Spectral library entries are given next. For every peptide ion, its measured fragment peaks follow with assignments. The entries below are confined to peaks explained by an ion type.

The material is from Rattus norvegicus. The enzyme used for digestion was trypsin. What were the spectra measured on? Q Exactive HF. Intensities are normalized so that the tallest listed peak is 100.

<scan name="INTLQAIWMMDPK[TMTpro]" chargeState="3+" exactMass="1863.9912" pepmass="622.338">
<peaks>
  <ion mz="159.092" intensity="22" ion="imm(W)"/>
  <ion mz="198.087" intensity="1" ion="internal NT-H2O"/>
  <ion mz="200.103" intensity="2" ion="internal QA"/>
  <ion mz="216.098" intensity="3" ion="internal NT"/>
  <ion mz="228.134" intensity="5" ion="b2"/>
  <ion mz="242.150" intensity="2" ion="internal LQ"/>
  <ion mz="247.075" intensity="2" ion="internal MD"/>
  <ion mz="290.132" intensity="6" ion="internal WM-CO"/>
  <ion mz="300.171" intensity="2" ion="internal IW"/>
  <ion mz="305.215" intensity="4" ion="intact tag"/>
  <ion mz="311.172" intensity="5" ion="b3-H2O"/>
  <ion mz="313.187" intensity="6" ion="internal LQA"/>
  <ion mz="318.127" intensity="4" ion="internal WM"/>
  <ion mz="329.182" intensity="6" ion="b3"/>
  <ion mz="343.197" intensity="2" ion="internal TLQ"/>
  <ion mz="371.208" intensity="2" ion="internal AIW"/>
  <ion mz="378.115" intensity="3" ion="internal MMD"/>
  <ion mz="414.235" intensity="2" ion="internal TLQA"/>
  <ion mz="424.256" intensity="2" ion="b4-H2O"/>
  <ion mz="426.272" intensity="1" ion="internal LQAI"/>
  <ion mz="451.320" intensity="27" ion="y1"/>
  <ion mz="457.241" intensity="2" ion="internal NTLQ"/>
  <ion mz="548.373" intensity="100" ion="y2"/>
  <ion mz="564.195" intensity="2" ion="internal WMMD"/>
  <ion mz="570.326" intensity="1" ion="b5"/>
  <ion mz="613.366" intensity="1" ion="a6"/>
  <ion mz="624.333" intensity="4" ion="b6-NH3"/>
  <ion mz="641.362" intensity="8" ion="b6"/>
  <ion mz="663.400" intensity="11" ion="y3"/>
  <ion mz="736.436" intensity="2" ion="b7-H2O"/>
  <ion mz="737.419" intensity="2" ion="b7-NH3"/>
  <ion mz="754.446" intensity="3" ion="b7"/>
  <ion mz="794.440" intensity="6" ion="y4"/>
  <ion mz="923.502" intensity="2" ion="b8-NH3"/>
  <ion mz="925.481" intensity="2" ion="y5"/>
  <ion mz="940.527" intensity="2" ion="b8"/>
</peaks>
</scan>
How sure: 0.99

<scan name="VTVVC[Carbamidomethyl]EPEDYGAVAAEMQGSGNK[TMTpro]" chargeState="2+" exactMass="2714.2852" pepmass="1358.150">
<peaks>
  <ion mz="183.113" intensity="14" ion="b2-H2O"/>
  <ion mz="201.123" intensity="16" ion="b2"/>
  <ion mz="227.103" intensity="7" ion="internal EP"/>
  <ion mz="260.106" intensity="12" ion="internal VC[Carbamidomethyl]"/>
  <ion mz="282.181" intensity="73" ion="b3-H2O"/>
  <ion mz="290.081" intensity="20" ion="internal C[Carbamidomethyl]E"/>
  <ion mz="300.192" intensity="21" ion="b3"/>
  <ion mz="305.215" intensity="14" ion="intact tag"/>
  <ion mz="342.129" intensity="30" ion="internal PED"/>
  <ion mz="371.265" intensity="10" ion="a4"/>
  <ion mz="389.149" intensity="27" ion="internal VC[Carbamidomethyl]E"/>
  <ion mz="399.260" intensity="15" ion="b4"/>
  <ion mz="451.320" intensity="38" ion="y1"/>
  <ion mz="460.223" intensity="9" ion="internal TVVC[Carbamidomethyl]"/>
  <ion mz="488.218" intensity="6" ion="internal VVC[Carbamidomethyl]E"/>
  <ion mz="505.193" intensity="10" ion="internal PEDY"/>
  <ion mz="562.214" intensity="6" ion="internal PEDYG"/>
  <ion mz="565.363" intensity="17" ion="y2"/>
  <ion mz="622.384" intensity="38" ion="y3"/>
  <ion mz="633.252" intensity="21" ion="internal PEDYGA"/>
  <ion mz="670.324" intensity="9" ion="b6-H2O"/>
  <ion mz="688.335" intensity="9" ion="b6"/>
  <ion mz="709.417" intensity="25" ion="y4"/>
  <ion mz="766.438" intensity="86" ion="y5"/>
  <ion mz="877.471" intensity="19" ion="y6-NH3"/>
  <ion mz="894.496" intensity="35" ion="y6"/>
  <ion mz="1025.537" intensity="63" ion="y7"/>
  <ion mz="1136.571" intensity="7" ion="y8-H2O"/>
  <ion mz="1137.560" intensity="7" ion="y8-NH3"/>
  <ion mz="1154.580" intensity="47" ion="y8"/>
  <ion mz="1208.594" intensity="7" ion="y9-NH3"/>
  <ion mz="1225.617" intensity="64" ion="y9"/>
  <ion mz="1278.635" intensity="13" ion="y10-H2O"/>
  <ion mz="1296.654" intensity="100" ion="y10"/>
  <ion mz="1395.723" intensity="37" ion="y11"/>
  <ion mz="1466.758" intensity="15" ion="y12"/>
  <ion mz="1523.780" intensity="41" ion="y13"/>
  <ion mz="1686.843" intensity="15" ion="y14"/>
  <ion mz="2027.968" intensity="30" ion="y17"/>
</peaks>
</scan>
How sure: 0.99

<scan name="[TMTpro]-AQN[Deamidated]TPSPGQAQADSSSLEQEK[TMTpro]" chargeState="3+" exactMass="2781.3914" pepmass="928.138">
<peaks>
  <ion mz="155.082" intensity="3" ion="internal PG"/>
  <ion mz="172.108" intensity="8" ion="internal QA-CO"/>
  <ion mz="200.103" intensity="6" ion="internal QA"/>
  <ion mz="283.140" intensity="21" ion="internal PGQ"/>
  <ion mz="305.214" intensity="5" ion="intact tag"/>
  <ion mz="354.177" intensity="9" ion="internal PGQA"/>
  <ion mz="376.252" intensity="9" ion="b1"/>
  <ion mz="451.320" intensity="34" ion="y1"/>
  <ion mz="467.224" intensity="3" ion="internal PSPGQ"/>
  <ion mz="482.236" intensity="10" ion="internal PGQAQ"/>
  <ion mz="504.310" intensity="8" ion="b2"/>
  <ion mz="538.262" intensity="3" ion="internal PSPGQA"/>
  <ion mz="553.275" intensity="5" ion="internal PGQAQA"/>
  <ion mz="562.352" intensity="3" ion="y2-H2O"/>
  <ion mz="580.362" intensity="27" ion="y2"/>
  <ion mz="619.338" intensity="34" ion="b3"/>
  <ion mz="690.410" intensity="3" ion="y3-H2O"/>
  <ion mz="691.392" intensity="14" ion="y3-NH3"/>
  <ion mz="702.375" intensity="5" ion="b4-H2O"/>
  <ion mz="708.421" intensity="29" ion="y3"/>
  <ion mz="720.385" intensity="62" ion="b4"/>
  <ion mz="817.438" intensity="4" ion="b5"/>
  <ion mz="819.449" intensity="9" ion="y4-H2O"/>
  <ion mz="837.463" intensity="38" ion="y4"/>
  <ion mz="876.474" intensity="12" ion="a6"/>
  <ion mz="886.458" intensity="20" ion="b6-H2O"/>
  <ion mz="904.469" intensity="100" ion="b6"/>
  <ion mz="950.548" intensity="14" ion="y5"/>
  <ion mz="1019.561" intensity="3" ion="y6-H2O"/>
  <ion mz="1037.580" intensity="17" ion="y6"/>
  <ion mz="1058.544" intensity="9" ion="b8"/>
  <ion mz="1124.613" intensity="13" ion="y7"/>
  <ion mz="1158.608" intensity="3" ion="a9"/>
  <ion mz="1168.590" intensity="5" ion="b9-H2O"/>
  <ion mz="1186.602" intensity="22" ion="b9"/>
  <ion mz="1193.630" intensity="2" ion="y8-H2O"/>
  <ion mz="1211.645" intensity="14" ion="y8"/>
  <ion mz="1257.639" intensity="27" ion="b10"/>
  <ion mz="1308.658" intensity="3" ion="y9-H2O"/>
  <ion mz="1326.672" intensity="15" ion="y9"/>
  <ion mz="1379.691" intensity="3" ion="y10-H2O"/>
  <ion mz="1385.698" intensity="8" ion="b11"/>
  <ion mz="1397.708" intensity="12" ion="y10"/>
  <ion mz="1456.735" intensity="11" ion="b12"/>
  <ion mz="1508.748" intensity="4" ion="y11-NH3"/>
  <ion mz="1525.767" intensity="4" ion="y11"/>
  <ion mz="1596.806" intensity="3" ion="y12"/>
  <ion mz="1860.913" intensity="6" ion="y15-H2O"/>
  <ion mz="1878.937" intensity="9" ion="y15"/>
</peaks>
</scan>
How sure: 0.99

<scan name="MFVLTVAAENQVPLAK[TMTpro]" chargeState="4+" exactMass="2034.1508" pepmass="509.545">
<peaks>
  <ion mz="115.087" intensity="2" ion="internal AA-CO"/>
  <ion mz="120.081" intensity="8" ion="imm(F)"/>
  <ion mz="143.082" intensity="4" ion="internal AA"/>
  <ion mz="183.149" intensity="19" ion="internal PL-CO"/>
  <ion mz="197.128" intensity="2" ion="internal VP"/>
  <ion mz="201.087" intensity="6" ion="internal AE"/>
  <ion mz="211.144" intensity="8" ion="internal PL"/>
  <ion mz="213.160" intensity="2" ion="internal VL"/>
  <ion mz="215.139" intensity="2" ion="internal LT"/>
  <ion mz="219.149" intensity="3" ion="internal FV-CO"/>
  <ion mz="226.082" intensity="12" ion="internal EN-H2O"/>
  <ion mz="243.109" intensity="15" ion="internal NQ"/>
  <ion mz="244.093" intensity="4" ion="internal EN"/>
  <ion mz="247.144" intensity="4" ion="internal FV"/>
  <ion mz="251.121" intensity="23" ion="a2"/>
  <ion mz="272.124" intensity="2" ion="internal AAE"/>
  <ion mz="279.116" intensity="26" ion="b2"/>
  <ion mz="282.182" intensity="2" ion="internal PLA"/>
  <ion mz="296.197" intensity="7" ion="internal VLT-H2O"/>
  <ion mz="305.215" intensity="4" ion="intact tag"/>
  <ion mz="314.207" intensity="3" ion="internal VLT"/>
  <ion mz="315.130" intensity="4" ion="internal AEN"/>
  <ion mz="342.177" intensity="4" ion="internal NQV"/>
  <ion mz="354.141" intensity="5" ion="internal ENQ-H2O"/>
  <ion mz="372.152" intensity="5" ion="internal ENQ"/>
  <ion mz="378.185" intensity="19" ion="b3"/>
  <ion mz="386.167" intensity="4" ion="internal AAEN"/>
  <ion mz="443.189" intensity="5" ion="internal AENQ"/>
  <ion mz="451.320" intensity="41" ion="y1"/>
  <ion mz="491.269" intensity="4" ion="b4"/>
  <ion mz="522.357" intensity="65" ion="y2"/>
  <ion mz="574.306" intensity="13" ion="b5-H2O"/>
  <ion mz="592.317" intensity="7" ion="b5"/>
  <ion mz="635.441" intensity="20" ion="y3"/>
  <ion mz="673.375" intensity="13" ion="b6-H2O"/>
  <ion mz="691.384" intensity="4" ion="b6"/>
  <ion mz="732.494" intensity="100" ion="y4"/>
  <ion mz="744.412" intensity="4" ion="b7-H2O"/>
  <ion mz="762.423" intensity="4" ion="b7"/>
  <ion mz="815.449" intensity="3" ion="b8-H2O"/>
  <ion mz="831.562" intensity="3" ion="y5"/>
  <ion mz="833.456" intensity="2" ion="b8"/>
</peaks>
</scan>
How sure: 0.99

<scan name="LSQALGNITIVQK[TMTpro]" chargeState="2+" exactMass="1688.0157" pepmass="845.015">
<peaks>
  <ion mz="157.133" intensity="3" ion="internal AL-CO"/>
  <ion mz="172.108" intensity="3" ion="internal QA-CO"/>
  <ion mz="183.113" intensity="3" ion="b2-H2O"/>
  <ion mz="185.128" intensity="6" ion="internal AL"/>
  <ion mz="200.103" intensity="8" ion="internal QA"/>
  <ion mz="201.123" intensity="3" ion="b2"/>
  <ion mz="216.098" intensity="8" ion="internal SQ"/>
  <ion mz="269.124" intensity="3" ion="internal SQA-H2O"/>
  <ion mz="285.156" intensity="9" ion="internal LGN"/>
  <ion mz="287.135" intensity="21" ion="internal SQA"/>
  <ion mz="305.214" intensity="10" ion="intact tag"/>
  <ion mz="311.171" intensity="18" ion="b3-H2O"/>
  <ion mz="313.187" intensity="5" ion="internal QAL"/>
  <ion mz="329.182" intensity="15" ion="b3"/>
  <ion mz="372.224" intensity="7" ion="a4"/>
  <ion mz="382.209" intensity="7" ion="b4-H2O"/>
  <ion mz="386.203" intensity="3" ion="internal GNIT"/>
  <ion mz="398.239" intensity="3" ion="internal LGNI"/>
  <ion mz="400.219" intensity="32" ion="b4"/>
  <ion mz="451.320" intensity="61" ion="y1"/>
  <ion mz="485.309" intensity="6" ion="a5"/>
  <ion mz="513.303" intensity="7" ion="b5"/>
  <ion mz="552.314" intensity="3" ion="b6-H2O"/>
  <ion mz="561.369" intensity="5" ion="y2-H2O"/>
  <ion mz="562.350" intensity="16" ion="y2-NH3"/>
  <ion mz="570.324" intensity="4" ion="b6"/>
  <ion mz="579.378" intensity="64" ion="y2"/>
  <ion mz="667.340" intensity="12" ion="b7-NH3"/>
  <ion mz="678.447" intensity="100" ion="y3"/>
  <ion mz="684.368" intensity="10" ion="b7"/>
  <ion mz="780.427" intensity="4" ion="b8-NH3"/>
  <ion mz="791.531" intensity="43" ion="y4"/>
  <ion mz="797.451" intensity="8" ion="b8"/>
  <ion mz="875.555" intensity="5" ion="y5-NH3"/>
  <ion mz="892.578" intensity="97" ion="y5"/>
  <ion mz="1005.662" intensity="22" ion="y6"/>
  <ion mz="1119.706" intensity="14" ion="y7"/>
  <ion mz="1159.704" intensity="8" ion="y8-NH3"/>
  <ion mz="1176.727" intensity="41" ion="y8"/>
  <ion mz="1289.812" intensity="9" ion="y9"/>
  <ion mz="1360.846" intensity="3" ion="y10"/>
</peaks>
</scan>
How sure: 0.99